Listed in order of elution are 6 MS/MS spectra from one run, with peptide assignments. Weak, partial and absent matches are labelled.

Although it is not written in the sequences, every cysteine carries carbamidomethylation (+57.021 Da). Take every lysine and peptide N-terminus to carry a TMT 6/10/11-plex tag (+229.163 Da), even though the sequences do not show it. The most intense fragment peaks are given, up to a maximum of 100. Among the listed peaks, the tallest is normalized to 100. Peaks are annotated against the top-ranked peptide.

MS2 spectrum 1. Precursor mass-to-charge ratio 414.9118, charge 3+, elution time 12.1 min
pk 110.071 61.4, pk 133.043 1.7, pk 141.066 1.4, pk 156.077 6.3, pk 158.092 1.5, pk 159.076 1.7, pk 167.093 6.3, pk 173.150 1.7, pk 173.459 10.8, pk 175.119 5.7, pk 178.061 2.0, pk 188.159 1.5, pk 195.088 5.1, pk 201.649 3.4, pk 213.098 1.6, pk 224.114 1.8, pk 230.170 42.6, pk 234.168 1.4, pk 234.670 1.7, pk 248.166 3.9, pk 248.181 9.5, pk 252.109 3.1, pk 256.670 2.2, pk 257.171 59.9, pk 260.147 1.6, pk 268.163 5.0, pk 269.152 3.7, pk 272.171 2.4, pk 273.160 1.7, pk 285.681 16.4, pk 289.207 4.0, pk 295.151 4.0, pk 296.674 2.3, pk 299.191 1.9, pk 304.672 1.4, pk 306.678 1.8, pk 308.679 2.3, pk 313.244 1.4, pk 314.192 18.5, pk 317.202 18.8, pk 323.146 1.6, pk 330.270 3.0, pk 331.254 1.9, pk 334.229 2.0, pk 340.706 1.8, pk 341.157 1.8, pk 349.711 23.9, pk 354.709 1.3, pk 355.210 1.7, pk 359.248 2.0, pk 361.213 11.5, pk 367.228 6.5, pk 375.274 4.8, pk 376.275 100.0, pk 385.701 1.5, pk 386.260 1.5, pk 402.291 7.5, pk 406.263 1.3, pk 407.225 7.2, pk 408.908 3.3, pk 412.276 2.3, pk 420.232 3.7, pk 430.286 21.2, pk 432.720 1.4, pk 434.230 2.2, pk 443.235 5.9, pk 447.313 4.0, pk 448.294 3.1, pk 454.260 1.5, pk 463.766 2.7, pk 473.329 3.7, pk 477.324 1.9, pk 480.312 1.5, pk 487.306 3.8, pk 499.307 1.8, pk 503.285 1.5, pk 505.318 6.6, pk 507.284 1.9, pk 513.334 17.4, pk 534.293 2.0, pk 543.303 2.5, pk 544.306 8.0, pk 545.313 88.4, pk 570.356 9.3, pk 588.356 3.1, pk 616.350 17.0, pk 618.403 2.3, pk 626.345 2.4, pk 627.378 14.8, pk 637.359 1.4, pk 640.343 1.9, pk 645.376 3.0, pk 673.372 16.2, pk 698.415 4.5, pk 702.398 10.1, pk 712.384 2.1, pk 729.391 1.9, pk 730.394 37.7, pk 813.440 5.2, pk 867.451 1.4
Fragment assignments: 376.275: y1, 513.334: y2, 257.171: y2^2, 570.356: y3, 285.681: y3^2, 627.378: y4, 314.192: y4^2, 698.415: y5, 349.711: y5^2, 813.440: y6, 407.225: y6^2, 463.766: y7^2, 317.202: b1, 430.286: b2, 545.313: b3, 616.350: b4, 673.372: b5, 730.394: b6, 867.451: b7, 434.230: b7^2, 359.248: y1-NH3, 412.276: b2-H2O, 712.384: b6-H2O, 289.207: a1, 402.291: a2, 588.356: a4, 645.376: a5, 702.398: a6, 408.908: parent-H2O^3, 167.093: int GH-CO, 195.088: int GH, 252.109: int GGH, 323.146: int AGGH, 110.071: imm. H, 230.170: whole tag
Suggested sequence: SIN[Deamidated]AGGHK
Est. probability: 0.99
Monoisotopic mass: 1241.7134 Da; Share of listed intensity explained: 77%; Bond coverage: 7 of 7; Protein match: Non-selective voltage-gated ion channel VDAC2 (VDAC2, P45880); Residues: 278-285; Neutral mass: 1241.714 Da; Residues whose order the peaks leave open: none

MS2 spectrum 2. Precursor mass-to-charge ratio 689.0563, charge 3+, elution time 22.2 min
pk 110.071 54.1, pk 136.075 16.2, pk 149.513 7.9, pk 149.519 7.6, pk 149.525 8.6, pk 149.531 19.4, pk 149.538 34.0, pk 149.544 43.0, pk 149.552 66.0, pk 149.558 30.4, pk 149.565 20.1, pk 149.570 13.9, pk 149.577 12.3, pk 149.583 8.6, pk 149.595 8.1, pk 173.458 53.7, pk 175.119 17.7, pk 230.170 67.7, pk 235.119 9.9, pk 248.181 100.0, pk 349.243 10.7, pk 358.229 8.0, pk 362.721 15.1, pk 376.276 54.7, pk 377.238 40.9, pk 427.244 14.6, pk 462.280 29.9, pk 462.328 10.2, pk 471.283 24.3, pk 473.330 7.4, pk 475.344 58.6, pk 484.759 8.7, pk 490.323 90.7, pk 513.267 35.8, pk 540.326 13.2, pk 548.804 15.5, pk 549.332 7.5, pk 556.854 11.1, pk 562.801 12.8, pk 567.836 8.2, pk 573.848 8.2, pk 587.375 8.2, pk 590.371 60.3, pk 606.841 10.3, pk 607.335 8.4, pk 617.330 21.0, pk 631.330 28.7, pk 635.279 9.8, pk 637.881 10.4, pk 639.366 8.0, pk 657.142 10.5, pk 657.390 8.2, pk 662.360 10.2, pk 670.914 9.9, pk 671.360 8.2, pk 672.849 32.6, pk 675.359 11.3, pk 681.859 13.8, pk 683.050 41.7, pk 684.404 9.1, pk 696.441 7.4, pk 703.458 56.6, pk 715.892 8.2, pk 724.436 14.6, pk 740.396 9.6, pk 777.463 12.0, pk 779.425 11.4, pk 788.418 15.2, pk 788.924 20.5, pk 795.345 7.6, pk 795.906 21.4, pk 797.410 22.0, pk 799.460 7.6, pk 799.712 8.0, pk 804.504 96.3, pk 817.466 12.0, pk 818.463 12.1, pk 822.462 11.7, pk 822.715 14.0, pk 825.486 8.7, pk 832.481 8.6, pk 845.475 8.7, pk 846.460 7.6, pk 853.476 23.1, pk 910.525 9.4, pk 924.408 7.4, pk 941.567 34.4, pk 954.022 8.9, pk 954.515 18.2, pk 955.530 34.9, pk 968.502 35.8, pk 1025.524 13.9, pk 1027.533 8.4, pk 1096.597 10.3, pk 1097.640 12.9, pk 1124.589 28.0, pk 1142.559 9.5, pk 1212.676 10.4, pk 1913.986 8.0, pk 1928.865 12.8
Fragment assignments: 376.276: y1, 475.344: y2, 590.371: y3, 703.458: y4, 804.504: y5, 941.567: y6, 471.283: y6^2, 1097.640: y8, 549.332: y8^2, 1212.676: y9, 606.841: y9^2, 671.360: y10^2, 788.418: y12^2, 377.238: b1, 490.323: b2, 587.375: b3, 724.436: b4, 362.721: b4^2, 853.476: b5, 427.244: b5^2, 968.502: b6, 484.759: b6^2, 1025.524: b7, 513.267: b7^2, 1124.589: b8, 562.801: b8^2, 631.330: b9^2, 681.859: b10^2, 795.906: b12^2, 462.280: y6-H2O^2, 540.326: y8-H2O^2, 662.360: y10-H2O^2, 779.425: y12-H2O^2, 672.849: b10-H2O^2, 349.243: a1, 462.328: a2, 696.441: a4, 825.486: a5, 1096.597: a8, 683.050: parent-H2O^3, 235.119: int PH, 635.279: int PHEN[Deamidated]GV, 110.071: imm. H, 230.170: whole tag, 788.924: y12^2 iso1
Suggested sequence: FIPHEN[Deamidated]GVHTIDVK
Est. probability: 0.99
Monoisotopic mass: 2064.1410 Da; Share of listed intensity explained: 58%; Bond coverage: 13 of 13; Protein match: Filamin-B (FLNB, O75369); Residues: 2347-2360; Neutral mass: 2064.147 Da; Residues whose order the peaks leave open: none

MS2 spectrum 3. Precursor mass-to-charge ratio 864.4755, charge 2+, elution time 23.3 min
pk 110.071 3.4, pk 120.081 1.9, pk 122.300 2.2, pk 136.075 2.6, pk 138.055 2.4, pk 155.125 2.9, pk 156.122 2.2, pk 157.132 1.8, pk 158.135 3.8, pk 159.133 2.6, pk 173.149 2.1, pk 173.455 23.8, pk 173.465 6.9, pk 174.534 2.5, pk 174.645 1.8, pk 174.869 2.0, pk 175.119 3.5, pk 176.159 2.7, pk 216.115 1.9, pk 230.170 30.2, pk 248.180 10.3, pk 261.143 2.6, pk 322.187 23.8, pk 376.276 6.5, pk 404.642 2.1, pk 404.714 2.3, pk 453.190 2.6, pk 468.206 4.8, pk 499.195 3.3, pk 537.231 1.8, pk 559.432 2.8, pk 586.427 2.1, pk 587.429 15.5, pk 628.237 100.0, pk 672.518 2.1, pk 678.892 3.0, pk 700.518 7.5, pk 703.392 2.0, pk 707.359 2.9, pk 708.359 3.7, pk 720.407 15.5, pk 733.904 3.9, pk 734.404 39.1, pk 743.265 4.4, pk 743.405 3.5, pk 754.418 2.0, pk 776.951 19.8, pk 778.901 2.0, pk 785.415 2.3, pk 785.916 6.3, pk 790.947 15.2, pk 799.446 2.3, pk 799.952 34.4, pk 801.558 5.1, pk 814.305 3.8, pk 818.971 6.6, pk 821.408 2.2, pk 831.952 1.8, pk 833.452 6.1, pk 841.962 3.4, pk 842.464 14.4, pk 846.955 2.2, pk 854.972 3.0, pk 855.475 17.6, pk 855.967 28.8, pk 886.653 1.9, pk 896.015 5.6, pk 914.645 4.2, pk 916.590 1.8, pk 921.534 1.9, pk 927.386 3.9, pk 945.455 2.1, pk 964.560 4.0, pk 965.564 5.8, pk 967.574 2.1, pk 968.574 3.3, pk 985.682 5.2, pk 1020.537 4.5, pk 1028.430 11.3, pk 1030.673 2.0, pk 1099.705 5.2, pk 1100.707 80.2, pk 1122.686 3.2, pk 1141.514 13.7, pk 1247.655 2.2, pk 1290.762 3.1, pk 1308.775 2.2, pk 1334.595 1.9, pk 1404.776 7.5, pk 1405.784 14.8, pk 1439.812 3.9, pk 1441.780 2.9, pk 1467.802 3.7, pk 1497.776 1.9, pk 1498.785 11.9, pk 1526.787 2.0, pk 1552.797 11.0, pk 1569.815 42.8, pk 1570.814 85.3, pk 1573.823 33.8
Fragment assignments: nothing assigned
Suggested sequence: no reliable match
Neutral mass: 1726.936 Da

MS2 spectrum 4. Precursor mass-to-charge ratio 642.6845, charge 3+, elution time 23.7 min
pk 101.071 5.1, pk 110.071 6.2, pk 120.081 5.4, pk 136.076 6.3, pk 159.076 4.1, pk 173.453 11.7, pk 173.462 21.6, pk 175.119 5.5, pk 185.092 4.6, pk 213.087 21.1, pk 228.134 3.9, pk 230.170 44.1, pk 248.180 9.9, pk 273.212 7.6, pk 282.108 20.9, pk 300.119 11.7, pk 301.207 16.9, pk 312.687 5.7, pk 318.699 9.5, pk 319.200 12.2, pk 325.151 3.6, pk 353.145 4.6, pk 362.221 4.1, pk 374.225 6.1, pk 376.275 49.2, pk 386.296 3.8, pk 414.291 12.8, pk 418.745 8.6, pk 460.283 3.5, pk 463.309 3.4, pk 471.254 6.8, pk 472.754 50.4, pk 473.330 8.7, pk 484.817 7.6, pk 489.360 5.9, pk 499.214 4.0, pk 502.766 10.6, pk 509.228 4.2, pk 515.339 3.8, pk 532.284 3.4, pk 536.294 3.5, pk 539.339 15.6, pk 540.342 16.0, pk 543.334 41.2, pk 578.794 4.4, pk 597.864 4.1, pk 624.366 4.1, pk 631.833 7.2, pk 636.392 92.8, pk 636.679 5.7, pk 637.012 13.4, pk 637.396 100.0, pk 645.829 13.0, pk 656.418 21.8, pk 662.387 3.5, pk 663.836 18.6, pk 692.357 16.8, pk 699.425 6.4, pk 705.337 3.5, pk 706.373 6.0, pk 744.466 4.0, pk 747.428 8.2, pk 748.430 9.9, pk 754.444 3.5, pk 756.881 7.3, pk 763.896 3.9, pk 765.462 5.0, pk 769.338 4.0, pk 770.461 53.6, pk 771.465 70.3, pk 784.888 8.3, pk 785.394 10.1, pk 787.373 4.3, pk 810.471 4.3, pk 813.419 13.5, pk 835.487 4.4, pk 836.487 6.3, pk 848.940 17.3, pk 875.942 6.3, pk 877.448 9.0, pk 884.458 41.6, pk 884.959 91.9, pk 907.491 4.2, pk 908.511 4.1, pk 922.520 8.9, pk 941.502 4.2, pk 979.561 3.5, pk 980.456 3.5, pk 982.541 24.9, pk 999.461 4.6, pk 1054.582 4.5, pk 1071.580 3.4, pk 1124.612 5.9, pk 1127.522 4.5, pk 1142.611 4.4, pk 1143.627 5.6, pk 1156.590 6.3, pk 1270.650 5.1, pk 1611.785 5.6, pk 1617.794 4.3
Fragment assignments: 376.275: y1, 539.339: y2, 636.392: y3, 318.699: y3^2, 835.487: y5, 922.520: y6, 1156.590: y8, 578.794: y8^2, 692.357: y10^2, 756.881: y11^2, 813.419: y12^2, 301.207: b1, 414.291: b2, 543.334: b3, 656.418: b4, 770.461: b5, 747.428: y4-NH3, 273.212: a1, 386.296: a2, 515.339: a3, 636.679: parent-H2O^3, 637.012: parent-NH3^3, 101.071: imm. Q, 136.076: imm. Y, 230.170: whole tag
Suggested sequence: AIEINPDSAQPYK plus a sodium ion in place of a proton (+21.982 Da), site not determined
Est. probability: 0.90
Neutral mass: 1925.032 Da

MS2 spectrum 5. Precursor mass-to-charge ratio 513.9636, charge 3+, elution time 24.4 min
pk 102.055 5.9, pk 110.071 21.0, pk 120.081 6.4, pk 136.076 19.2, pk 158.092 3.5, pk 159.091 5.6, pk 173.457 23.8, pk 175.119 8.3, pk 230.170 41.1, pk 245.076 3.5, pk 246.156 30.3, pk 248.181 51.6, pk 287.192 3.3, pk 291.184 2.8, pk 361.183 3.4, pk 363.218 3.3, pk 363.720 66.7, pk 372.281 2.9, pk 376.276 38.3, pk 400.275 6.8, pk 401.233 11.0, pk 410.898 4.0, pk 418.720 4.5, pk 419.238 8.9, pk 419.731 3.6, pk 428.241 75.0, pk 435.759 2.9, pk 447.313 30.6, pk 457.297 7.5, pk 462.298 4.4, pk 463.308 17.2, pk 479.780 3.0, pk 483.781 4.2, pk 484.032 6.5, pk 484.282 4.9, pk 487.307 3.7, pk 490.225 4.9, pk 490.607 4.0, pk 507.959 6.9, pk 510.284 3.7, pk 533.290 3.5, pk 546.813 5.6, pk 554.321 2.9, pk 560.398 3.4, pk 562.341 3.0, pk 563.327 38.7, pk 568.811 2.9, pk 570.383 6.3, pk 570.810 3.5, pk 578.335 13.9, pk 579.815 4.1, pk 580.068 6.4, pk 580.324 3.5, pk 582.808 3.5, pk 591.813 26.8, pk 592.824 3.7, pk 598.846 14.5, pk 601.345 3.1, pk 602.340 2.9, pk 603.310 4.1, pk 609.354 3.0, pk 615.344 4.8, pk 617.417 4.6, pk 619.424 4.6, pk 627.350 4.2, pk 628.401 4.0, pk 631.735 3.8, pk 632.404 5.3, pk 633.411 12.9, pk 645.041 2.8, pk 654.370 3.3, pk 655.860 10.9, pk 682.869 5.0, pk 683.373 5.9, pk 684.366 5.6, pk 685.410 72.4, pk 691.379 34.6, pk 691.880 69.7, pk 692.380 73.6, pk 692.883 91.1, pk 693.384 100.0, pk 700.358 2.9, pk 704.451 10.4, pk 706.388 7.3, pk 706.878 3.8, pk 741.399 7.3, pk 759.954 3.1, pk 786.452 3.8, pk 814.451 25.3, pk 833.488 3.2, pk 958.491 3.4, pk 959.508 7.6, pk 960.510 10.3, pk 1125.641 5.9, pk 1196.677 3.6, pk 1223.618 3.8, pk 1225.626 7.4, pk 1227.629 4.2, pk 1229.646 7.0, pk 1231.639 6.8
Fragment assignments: 376.276: y1, 447.313: y2, 560.398: y3, 617.417: y4, 704.451: y5, 428.241: y6^2, 570.810: y9^2, 627.350: y10^2, 287.192: b1, 400.275: b2, 457.297: b3, 570.383: b4, 685.410: b5, 419.238: y6-H2O^2, 419.731: y6-NH3^2, 533.290: y8-H2O^2, 372.281: a2, 507.959: parent-H2O^3, 230.170: whole tag
Suggested sequence: GLGLDESGLAK and a sodium ion in place of a proton (+21.982 Da), position not fixed by the fragments
Est. probability: 0.90
Protein match: RuvB-like 1 (RUVBL1, Q9Y265); Residues: 23-33; Neutral mass: 1538.869 Da

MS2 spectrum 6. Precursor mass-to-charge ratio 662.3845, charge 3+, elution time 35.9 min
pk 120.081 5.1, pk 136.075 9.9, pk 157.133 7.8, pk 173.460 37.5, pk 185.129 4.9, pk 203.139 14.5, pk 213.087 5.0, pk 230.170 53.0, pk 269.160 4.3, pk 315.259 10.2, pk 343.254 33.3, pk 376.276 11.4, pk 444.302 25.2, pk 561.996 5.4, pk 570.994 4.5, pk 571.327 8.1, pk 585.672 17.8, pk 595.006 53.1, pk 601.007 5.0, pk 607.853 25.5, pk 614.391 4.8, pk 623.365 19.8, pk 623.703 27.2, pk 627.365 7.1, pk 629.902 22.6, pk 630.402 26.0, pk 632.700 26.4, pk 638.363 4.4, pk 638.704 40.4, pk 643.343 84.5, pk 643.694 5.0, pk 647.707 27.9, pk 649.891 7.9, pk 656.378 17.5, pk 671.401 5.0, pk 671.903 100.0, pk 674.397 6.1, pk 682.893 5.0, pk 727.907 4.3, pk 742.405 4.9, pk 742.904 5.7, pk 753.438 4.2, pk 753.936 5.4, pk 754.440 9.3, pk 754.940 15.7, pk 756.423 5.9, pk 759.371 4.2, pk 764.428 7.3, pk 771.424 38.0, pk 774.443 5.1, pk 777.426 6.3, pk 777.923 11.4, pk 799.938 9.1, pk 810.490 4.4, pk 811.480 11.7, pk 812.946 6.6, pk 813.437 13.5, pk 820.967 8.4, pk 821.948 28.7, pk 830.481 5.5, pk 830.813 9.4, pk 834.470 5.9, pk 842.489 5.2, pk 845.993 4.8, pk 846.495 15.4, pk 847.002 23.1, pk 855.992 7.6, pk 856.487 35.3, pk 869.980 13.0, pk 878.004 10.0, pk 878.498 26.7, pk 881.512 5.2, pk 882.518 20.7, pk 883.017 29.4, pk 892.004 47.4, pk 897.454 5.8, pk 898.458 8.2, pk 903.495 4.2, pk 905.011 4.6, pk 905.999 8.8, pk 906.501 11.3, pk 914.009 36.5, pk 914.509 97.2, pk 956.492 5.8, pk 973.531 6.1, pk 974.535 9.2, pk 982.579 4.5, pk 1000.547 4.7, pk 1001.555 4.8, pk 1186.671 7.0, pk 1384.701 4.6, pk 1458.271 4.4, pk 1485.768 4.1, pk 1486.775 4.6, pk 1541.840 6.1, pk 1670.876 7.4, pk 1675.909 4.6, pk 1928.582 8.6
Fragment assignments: 203.139: y2, 607.853: y9^2, 1541.840: y12, 771.424: y12^2, 821.948: y13^2, 343.254: b1, 444.302: b2, 614.391: b7^2, 682.893: b8^2, 764.428: b9^2, 820.967: b10^2, 856.487: b11^2, 892.004: b12^2, 185.129: y2-H2O, 812.946: y13-H2O^2, 813.437: y13-NH3^2, 753.438: b5-H2O, 315.259: a1, 656.378: parent-H2O^3, 136.075: imm. Y, 230.170: whole tag
Suggested sequence: LTPTEVKDYLAAIA + a sodium ion in place of a proton (+21.982 Da) (site open)
Est. probability: 0.90
Protein match: Proteasome subunit alpha type-2 (PSMA2, P25787); Residues: 221-234; Neutral mass: 1984.132 Da

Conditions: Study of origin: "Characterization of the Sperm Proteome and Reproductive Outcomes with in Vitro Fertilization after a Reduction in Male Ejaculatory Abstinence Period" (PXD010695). The material is from Homo sapiens. Sample details: material: sperm from semen; clinical group: normal. Cleaved with trypsin. Peptides were fragmented with HCD and the spectra were recorded on Orbitrap Fusion.